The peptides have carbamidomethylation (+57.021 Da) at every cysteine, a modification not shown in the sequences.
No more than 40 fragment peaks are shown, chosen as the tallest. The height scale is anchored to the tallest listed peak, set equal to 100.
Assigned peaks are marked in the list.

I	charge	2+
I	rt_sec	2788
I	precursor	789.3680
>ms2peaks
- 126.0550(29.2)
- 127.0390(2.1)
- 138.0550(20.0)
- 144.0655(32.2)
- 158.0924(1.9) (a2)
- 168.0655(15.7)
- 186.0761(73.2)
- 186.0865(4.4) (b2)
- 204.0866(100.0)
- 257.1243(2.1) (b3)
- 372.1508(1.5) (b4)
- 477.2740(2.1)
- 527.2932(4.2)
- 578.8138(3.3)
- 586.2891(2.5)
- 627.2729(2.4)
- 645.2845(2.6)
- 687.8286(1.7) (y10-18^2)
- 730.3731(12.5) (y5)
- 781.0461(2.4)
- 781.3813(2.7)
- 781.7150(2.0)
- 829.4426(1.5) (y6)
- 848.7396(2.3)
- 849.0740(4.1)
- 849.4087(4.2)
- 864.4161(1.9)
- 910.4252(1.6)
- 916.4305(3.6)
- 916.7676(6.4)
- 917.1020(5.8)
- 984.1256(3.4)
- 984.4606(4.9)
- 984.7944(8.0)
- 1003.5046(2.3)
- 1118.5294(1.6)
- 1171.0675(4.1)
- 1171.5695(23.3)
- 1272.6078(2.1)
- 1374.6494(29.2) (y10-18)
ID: NAADS[+203.0794]SVPS[+203.0794]APR - 20% / NAADSS[+203.0794]VPS[+203.0794]APR - 15% / other - 65%
These differ only in where the modification sits.
Measured neutral mass: 1576.721 Da

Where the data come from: The sample under study is from Homo sapiens. Sample details: strain: OVCAR-3; material: total cell lysate; genotype: COSMC knockout (SimpleCell); medium: RPMI 1640 with 10% fetal calf serum; health: ovarian cancer; extract: VVA lectin weak affinity chromatography Tn-glycopeptide enrichment. enzyme=trypsin. Acquired on Orbitrap Fusion with HCD.